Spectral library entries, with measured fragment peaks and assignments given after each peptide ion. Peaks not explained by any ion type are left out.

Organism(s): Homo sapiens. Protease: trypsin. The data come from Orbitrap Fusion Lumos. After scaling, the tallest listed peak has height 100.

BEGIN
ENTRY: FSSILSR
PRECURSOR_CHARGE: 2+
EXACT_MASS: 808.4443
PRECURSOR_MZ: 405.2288
112.086 = 4 <imm(R-NH3)>
120.080 = 100 <imm(F)>
158.093 = 7 <y1-NH3>
173.128 = 5 <internal SI-CO>
175.119 = 39 <y1>
199.181 = 6 <internal IL-CO>
201.123 = 10 <internal SI>
207.112 = 18 <a2>
227.175 = 5 <internal IL>
235.107 = 11 <b2>
262.151 = 25 <y2>
304.129 = 7 <b3-H2O>
358.208 = 6 <y3-NH3>
375.235 = 20 <y3>
488.321 = 10 <y4>
575.352 = 44 <y5>
662.381 = 37 <y6>
END
Assignment confidence: 98%

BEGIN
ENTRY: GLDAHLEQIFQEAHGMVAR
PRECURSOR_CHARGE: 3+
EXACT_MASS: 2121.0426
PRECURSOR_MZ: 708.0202
171.112 = 8 <b2>
175.118 = 24 <y1>
209.102 = 13 <internal AH>
251.150 = 9 <internal HL>
258.109 = 17 <internal EQ>
276.134 = 12 <internal FQ>
286.139 = 27 <b3>
335.676 = 42 <y6++>
345.224 = 8 <y3>
371.194 = 33 <y7++>
426.711 = 8 <y8-H2O++>
432.712 = 8 <b8++>
466.241 = 32 <a5>
476.265 = 10 <y4>
491.235 = 14 <y9-NH3++>
494.235 = 34 <b5>
533.287 = 100 <y5>
573.280 = 22 <y10++>
607.320 = 26 <b6>
612.976 = 15 <y16+++>
629.819 = 9 <y11++>
630.319 = 10 <y11++ isotope>
651.319 = 11 <y17+++>
670.345 = 82 <y6>
685.338 = 12 <y12-NH3++>
702.352 = 15 <precursor-NH3+++>
702.682 = 21 <precursor-NH3+++ isotope>
736.363 = 24 <b7>
741.381 = 53 <y7>
749.369 = 8 <y13-H2O++>
749.858 = 10 <y13-NH3++>
758.371 = 21 <y13++>
814.918 = 24 <y14++>
815.415 = 27 <y14++ isotope>
864.420 = 61 <b8>
870.423 = 61 <y8>
883.445 = 16 <y15++>
883.945 = 20 <y15++ isotope>
976.477 = 10 <y17++>
977.504 = 72 <b9>
981.461 = 14 <y9-NH3>
998.482 = 53 <y9>
1124.570 = 19 <b10>
1145.550 = 48 <y10>
1258.633 = 10 <y11>
1381.672 = 12 <b12>
1515.732 = 8 <y13>
END
Assignment confidence: 99%